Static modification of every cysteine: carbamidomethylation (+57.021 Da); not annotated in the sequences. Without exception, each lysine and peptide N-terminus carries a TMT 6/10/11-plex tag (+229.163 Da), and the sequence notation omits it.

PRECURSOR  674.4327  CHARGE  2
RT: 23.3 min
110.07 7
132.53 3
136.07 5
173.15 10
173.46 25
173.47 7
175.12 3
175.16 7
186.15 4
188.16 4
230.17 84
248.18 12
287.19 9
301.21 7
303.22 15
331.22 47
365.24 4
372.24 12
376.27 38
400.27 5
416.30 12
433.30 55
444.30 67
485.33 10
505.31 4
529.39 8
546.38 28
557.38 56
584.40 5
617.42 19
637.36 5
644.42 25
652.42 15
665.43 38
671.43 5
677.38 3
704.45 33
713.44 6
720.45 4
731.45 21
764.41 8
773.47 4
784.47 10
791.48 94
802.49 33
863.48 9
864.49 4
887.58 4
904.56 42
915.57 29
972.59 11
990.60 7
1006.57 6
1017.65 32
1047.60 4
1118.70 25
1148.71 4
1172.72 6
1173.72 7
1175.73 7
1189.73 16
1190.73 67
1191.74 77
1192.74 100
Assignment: TLISSAIGK - very high, 99%
Monoisotopic mass: 1346.8539 Da
Cleavages seen: 8 of 8
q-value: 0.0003
Protein match: Acyl-CoA desaturase (CTHT_0029500, G0S862)
Taxon: Chaetomium thermophilum
Neutral mass: 1346.851 Da
Residues the ladder does not order: none
Matched peaks: 376.27 (y1), 433.30 (y2), 546.38 (y3), 617.42 (y4), 704.45 (y5), 791.48 (y6), 904.56 (y7), 1017.65 (y8), 331.22 (b1), 444.30 (b2), 557.38 (b3), 644.42 (b4), 731.45 (b5), 802.49 (b6), 915.57 (b7), 972.59 (b8), 773.47 (y6-H2O), 713.44 (b5-H2O), 784.47 (b6-H2O), 303.22 (a1), 416.30 (a2), 529.39 (a3), 887.58 (a7), 665.43 (prec-H2O++), 230.17 (tag ion)

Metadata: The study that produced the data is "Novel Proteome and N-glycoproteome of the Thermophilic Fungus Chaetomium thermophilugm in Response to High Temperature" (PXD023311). Organism: Thermochaetoides thermophila. Sample conditions: strain: CGMCC 3.17990; material: mycelium; medium: CCM medium; time: 3 days growth; temperature: 30, 50 and 55 °C mixed in one TMT set; fraction: 13. Digestion protease: trypsin. Acquired on Q Exactive Plus with HCD.